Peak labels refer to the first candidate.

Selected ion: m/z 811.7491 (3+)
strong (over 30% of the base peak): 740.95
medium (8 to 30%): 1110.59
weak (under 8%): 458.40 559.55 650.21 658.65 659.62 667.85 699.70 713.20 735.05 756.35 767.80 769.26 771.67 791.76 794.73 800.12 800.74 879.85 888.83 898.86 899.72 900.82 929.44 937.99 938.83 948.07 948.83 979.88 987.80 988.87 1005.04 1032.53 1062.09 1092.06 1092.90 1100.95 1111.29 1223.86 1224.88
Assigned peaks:
- y5, 559.55
- y6 +V, 658.65
- y9 +SEL, 987.80
- b15++, 888.83
- b15-H2O++, 879.85
- y6 isotope, 659.62
Suggested sequence: EIKDLYDHGFDISELVTSPVR
Certainty: fairly confident
PTMs: none
Calculated monoisotopic mass: 2432.2224 Da
Error: +1.3 ppm
Explained intensity: 8%
Bonds covered: 3 of 20
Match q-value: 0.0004
Observed mass: 2432.225 Da

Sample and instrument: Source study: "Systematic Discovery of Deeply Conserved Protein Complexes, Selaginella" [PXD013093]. Biological source: Selaginella moellendorffii. Sample conditions: run type: fraction series; material: green tissue; extract: native protein extract, size exclusion chromatography; fraction: SEC fraction 26. The protease used was trypsin. Recorded on Orbitrap Fusion Lumos. Fragment tolerance: 0.5 m/z.